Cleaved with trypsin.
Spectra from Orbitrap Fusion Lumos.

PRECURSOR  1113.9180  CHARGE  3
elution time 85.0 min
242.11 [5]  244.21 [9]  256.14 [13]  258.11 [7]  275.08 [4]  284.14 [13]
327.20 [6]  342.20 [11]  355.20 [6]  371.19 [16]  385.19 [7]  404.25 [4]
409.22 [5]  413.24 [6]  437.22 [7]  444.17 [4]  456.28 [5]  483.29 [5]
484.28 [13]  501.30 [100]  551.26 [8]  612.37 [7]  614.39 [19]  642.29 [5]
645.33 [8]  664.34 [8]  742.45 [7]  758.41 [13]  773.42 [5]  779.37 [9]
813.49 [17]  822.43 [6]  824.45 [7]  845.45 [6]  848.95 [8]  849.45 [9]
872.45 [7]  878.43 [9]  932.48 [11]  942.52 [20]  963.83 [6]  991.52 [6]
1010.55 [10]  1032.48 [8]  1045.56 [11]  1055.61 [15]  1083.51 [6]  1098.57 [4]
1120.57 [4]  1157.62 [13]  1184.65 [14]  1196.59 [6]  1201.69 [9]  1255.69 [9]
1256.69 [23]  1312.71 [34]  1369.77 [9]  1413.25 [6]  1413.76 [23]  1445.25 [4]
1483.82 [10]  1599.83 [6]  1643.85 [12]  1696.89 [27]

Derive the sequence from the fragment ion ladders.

With m/z 1113.9180 and charge 3+, the precursor has a neutral mass of 3338.732 Da.

The y series goes from the C-terminus, and its starting value is water plus a proton (19.018):
y 404.25: +385.23 = an unresolved gap
y 501.30: +97.05 = P
y 614.39: +113.09 = L/I
y 742.45: +128.06 = Q
y 813.49: +71.04 = A
y 942.52: +129.03 = E
y 1055.61: +113.09 = L/I
y 1184.65: +129.04 = E
y 1255.69: +71.04 = A
y 1312.71: +57.02 = G
y 1413.76: +101.05 = T
y 1599.83: +186.07 = W
y 1696.89: +97.06 = P
End of the y ladder to MH+: 1642.85 = an unresolved gap

b series, read from the N-terminus, starting from a proton (1.007):
b 342.20: +341.19 = an unresolved gap
b 413.24: +71.04 = A
b 484.28: +71.04 = A
b 612.37: +128.09 = K
b 824.45: +212.08 = possibly D + P
b 1010.55: +186.10 = possibly S + V
b 1157.62: +147.07 = F
b 1256.69: +99.07 = V
b 1369.77: +113.08 = L/I
b 1483.82: +114.05 = N
b 1643.85: +160.03 = C(+57.02)

These steps get as far as (341.19 Da)AAK(212.08 Da)(186.10 Da)FVLNC[Carbamidomethyl]PWTGAELEAQLP(385.23 Da), leaving the gaps open. I and L are not distinguished.

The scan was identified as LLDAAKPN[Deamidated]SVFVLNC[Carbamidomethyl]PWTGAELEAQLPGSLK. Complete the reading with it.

341.19 = LLD (calculated 341.195)
212.08 = PN[Deamidated] (calculated 212.080)
186.10 = SV (calculated 186.100)
385.23 = GSLK (calculated 385.233)
The whole peptide comes to 3338.722 Da, against 3338.732 measured.

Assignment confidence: high
Matched peaks:
* 242.11 = PGS internal
* 256.14 = PW-CO internal
* 258.11 = DAA internal
* 275.08 = NC[Carbamidomethyl] internal
* 284.14 = PW internal
* 327.20 = VLN internal
* 342.20 = b3
* 355.20 = LPGS internal
* 371.19 = LDAA internal
* 385.19 = PWT internal
* 404.25 = y4
* 413.24 = b4
* 444.17 = C[Carbamidomethyl]PW internal
* 456.28 = a5
* 483.29 = y5-H2O
* 484.28 = b5
* 501.30 = y5
* 612.37 = b6
* 614.39 = y6
* 642.29 = PWTGAE internal
* 645.33 = PN[Deamidated]SVFV internal
* 742.45 = y7
* 813.49 = y8
* 822.43 = b15(2+)
* 824.45 = b8
* 848.95 = y16(2+)
* 849.45 = y16(2+) isotope
* 942.52 = y9
* 1010.55 = b10
* 1055.61 = y10
* 1157.62 = b11
* 1184.65 = y11
* 1255.69 = y12
* 1256.69 = b12
* 1312.71 = y13
* 1369.77 = b13
* 1413.76 = y14
* 1483.82 = b14
* 1599.83 = y15
* 1643.85 = b15
* 1696.89 = y16